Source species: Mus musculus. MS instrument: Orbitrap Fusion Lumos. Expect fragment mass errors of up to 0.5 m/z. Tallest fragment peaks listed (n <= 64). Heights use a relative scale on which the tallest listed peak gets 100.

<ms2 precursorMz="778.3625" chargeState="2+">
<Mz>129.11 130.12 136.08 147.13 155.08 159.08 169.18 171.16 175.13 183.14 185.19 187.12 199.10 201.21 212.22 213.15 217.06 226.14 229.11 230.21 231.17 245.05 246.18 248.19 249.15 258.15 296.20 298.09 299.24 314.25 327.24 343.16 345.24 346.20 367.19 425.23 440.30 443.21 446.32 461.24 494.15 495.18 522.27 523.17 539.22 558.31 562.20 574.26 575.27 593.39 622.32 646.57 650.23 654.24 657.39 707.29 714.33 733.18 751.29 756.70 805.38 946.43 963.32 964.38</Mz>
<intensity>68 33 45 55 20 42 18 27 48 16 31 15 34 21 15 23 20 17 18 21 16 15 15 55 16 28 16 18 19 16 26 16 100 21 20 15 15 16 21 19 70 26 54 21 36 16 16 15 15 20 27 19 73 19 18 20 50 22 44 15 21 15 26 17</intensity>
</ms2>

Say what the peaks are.
| m/z | ion |
|---|---|
| 147.13 | y1 +K |
| 248.19 | y2 +T |
| 345.24 | y3 +P |
| 446.32 | y4 +T |
| 593.39 | y5 +F |
| 805.38 | y7 +PD |
| 199.10 | b2 +[Gln->pyro-Glu]-QS |
| 522.27 | b4 +WH |
| 650.23 | b5 +Q |
| 751.29 | b6 +T |
| 963.32 | b8 +PD |
| 129.11 | y1-H2O |
| 230.21 | y2-H2O |
| 327.24 | y3-H2O |
| 367.19 | b3-H2O |
| 946.43 | b8-NH3 |
| 171.16 | a2 |
| 622.32 | a5 |
| 159.08 | imm(W) |
| 523.17 | b4 13C |
| 964.38 | b8 13C |

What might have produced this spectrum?
[Gln->pyro-Glu]-QSWHQTPDFTPTK - 0.99

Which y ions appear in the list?
y1, y2, y3, y4, y5 and y7.

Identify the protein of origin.
Zinc fingers and homeoboxes protein 3 (Zhx3, Q8C0Q2), residues 598 to 610.

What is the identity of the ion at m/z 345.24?
The ion y3 accounts for m/z 345.24: the last 3 residues (PTK), charge 1+.

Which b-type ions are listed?
b2, b4, b5, b6 and b8.